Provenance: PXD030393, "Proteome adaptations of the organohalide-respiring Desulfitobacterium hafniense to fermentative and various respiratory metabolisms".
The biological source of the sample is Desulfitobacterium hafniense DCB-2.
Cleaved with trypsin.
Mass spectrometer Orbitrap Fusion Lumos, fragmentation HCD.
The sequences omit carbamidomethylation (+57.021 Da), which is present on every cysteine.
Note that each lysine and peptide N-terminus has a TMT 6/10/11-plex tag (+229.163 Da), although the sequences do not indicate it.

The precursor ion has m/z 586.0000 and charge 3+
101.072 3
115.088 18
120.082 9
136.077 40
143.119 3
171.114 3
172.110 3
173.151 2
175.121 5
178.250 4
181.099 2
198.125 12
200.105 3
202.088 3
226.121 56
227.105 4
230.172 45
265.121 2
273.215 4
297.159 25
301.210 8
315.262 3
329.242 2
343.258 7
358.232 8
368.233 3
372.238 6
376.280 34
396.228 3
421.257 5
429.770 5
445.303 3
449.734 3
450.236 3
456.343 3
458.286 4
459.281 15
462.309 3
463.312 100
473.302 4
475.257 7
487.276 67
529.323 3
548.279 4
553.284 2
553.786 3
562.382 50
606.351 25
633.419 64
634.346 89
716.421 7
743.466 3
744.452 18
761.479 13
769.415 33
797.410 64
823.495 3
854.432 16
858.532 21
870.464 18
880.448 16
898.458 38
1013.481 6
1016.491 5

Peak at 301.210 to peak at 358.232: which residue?
Gap 57.022: glycine (G), residue mass 57.021.

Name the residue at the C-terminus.
Lysine, K.

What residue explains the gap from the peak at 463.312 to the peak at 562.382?
Gap 99.070: valine (V), residue mass 99.068.

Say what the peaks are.
y1 +K	376.28
y2 +S	463.31
y3 +V	562.38
y4 +A	633.42
y5 +Q	761.48
y6 +P	858.53
y6^2	429.77
b1 +A	301.21
b2 +G	358.23
b3 +E	487.28
b4 +F	634.35
b5 +Y	797.41
b6 +T	898.46
y2-18	445.30
y5-18	743.47
y5-17	744.45
y5-18^2	372.24
y6-17^2	421.26
b6-18	880.45
a1	273.22
a3	459.28
a4	606.35
a5	769.42
a6	870.46
int(AV-28)	143.12
int(AV)	171.11
int(QA-28)	172.11
int(PQ-28)	198.13
int(QA)	200.11
int(PQ)	226.12
int(YT)	265.12
int(PQA)	297.16
int(PQAV)	396.23
imm Q	101.07
imm F	120.08
imm Y	136.08
whole tag	230.17

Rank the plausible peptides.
{"AGEFYTPQAVSK": 0.99}

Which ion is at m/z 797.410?
The annotation at m/z 797.410 is b5, which stands for the first 5 residues (AGEFY), charge 1+.

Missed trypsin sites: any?
Missed cleavages: none.

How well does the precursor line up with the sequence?
Calculated m/z 585.9942 implies an error of +9.8 ppm.